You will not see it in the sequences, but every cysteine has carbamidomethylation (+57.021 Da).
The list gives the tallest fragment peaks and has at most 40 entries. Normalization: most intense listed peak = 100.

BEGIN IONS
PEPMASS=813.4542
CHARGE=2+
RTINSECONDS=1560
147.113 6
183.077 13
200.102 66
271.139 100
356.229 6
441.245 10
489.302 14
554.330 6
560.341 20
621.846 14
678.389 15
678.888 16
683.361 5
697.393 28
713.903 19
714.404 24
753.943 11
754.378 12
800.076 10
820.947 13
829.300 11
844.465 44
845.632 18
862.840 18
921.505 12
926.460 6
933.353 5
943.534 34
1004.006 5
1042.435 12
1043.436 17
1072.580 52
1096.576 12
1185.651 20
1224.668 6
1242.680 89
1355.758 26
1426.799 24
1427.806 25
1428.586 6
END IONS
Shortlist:
1) AQALGLEVFHAGTALK (prob. 0.99)
Mass error: +0.1 ppm; Explained intensity: 80%; Protein's organism: Homo sapiens; Observed mass: 1624.894 Da; Stretches of unproven order: A1-Q2, G12-L15
Explained peaks: 147.113 y1 +K, 489.302 y5, 560.341 y6 +A, 697.393 y7 +H, 844.465 y8 +F, 943.534 y9 +V, 1072.580 y10 +E, 1185.651 y11 +L, 1242.680 y12 +G, 621.846 y12²⁺, 1355.758 y13 +L, 678.389 y13²⁺, 1426.799 y14 +A, 713.903 y14²⁺, 200.102 b2 +AQ, 271.139 b3 +A, 441.245 b5 +LG, 554.330 b6 +L, 683.361 b7 +E, 1224.668 y12-H2O, 183.077 b2-NH3, 678.888 y13²⁺ 13C, 714.404 y14²⁺ 13C, 1427.806 y14 13C

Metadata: Taxonomy: Homo sapiens. The method of fragmentation was HCD.